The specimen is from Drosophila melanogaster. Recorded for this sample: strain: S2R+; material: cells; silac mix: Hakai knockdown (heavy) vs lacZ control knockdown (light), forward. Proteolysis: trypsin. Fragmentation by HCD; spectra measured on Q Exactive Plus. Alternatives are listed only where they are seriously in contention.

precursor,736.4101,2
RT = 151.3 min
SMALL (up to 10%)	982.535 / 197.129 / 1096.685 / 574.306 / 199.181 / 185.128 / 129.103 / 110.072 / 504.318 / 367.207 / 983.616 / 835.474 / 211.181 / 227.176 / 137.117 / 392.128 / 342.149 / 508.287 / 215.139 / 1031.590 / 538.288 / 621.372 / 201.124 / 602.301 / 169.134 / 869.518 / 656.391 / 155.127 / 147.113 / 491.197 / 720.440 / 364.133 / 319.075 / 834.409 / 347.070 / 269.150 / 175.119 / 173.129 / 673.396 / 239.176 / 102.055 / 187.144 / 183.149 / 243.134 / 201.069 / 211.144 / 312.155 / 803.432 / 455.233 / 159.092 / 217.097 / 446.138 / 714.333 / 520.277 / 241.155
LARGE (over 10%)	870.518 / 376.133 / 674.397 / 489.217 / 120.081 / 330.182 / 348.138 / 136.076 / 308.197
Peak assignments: imm(F) at 120.081, y1-H2O at 137.117, y1 at 155.127, int. PV-CO at 169.134, int. IP-CO at 183.149, int. PV at 197.129, int. LI-CO at 199.181, int. IP at 211.144, int. LI at 227.176, int. PPL at 308.197, int. C[Nethylmaleimide]L at 342.149, a2 at 348.138, y3 at 367.207, b2 at 376.133, int. C[Nethylmaleimide]LI at 455.233, b3 at 489.217, int. PVPPL at 504.318, int. PPLPD at 520.277, a4 at 574.306, b4 at 602.301, y6-H2O at 656.391, y6 at 674.397, y8 at 870.518, y10 at 1096.685
Rank 1: FC[Nethylmaleimide]LIPVPPLPDK[Label:13C(6)15N(2)] (prob. 0.99)
Chemical formula: C65[13C]6H110N12[15N]2O17S
Precursor mass error: +1.4 ppm
Bond coverage: 6 of 11
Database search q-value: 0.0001
Source protein: Sorting nexin (SH3PX1, Q9NCC3)
Residues: 270-281
Neutral mass: 1470.806 Da
Order not fixed by the main ion series: F1-C2, P5-V6, P7-L9, P10-D11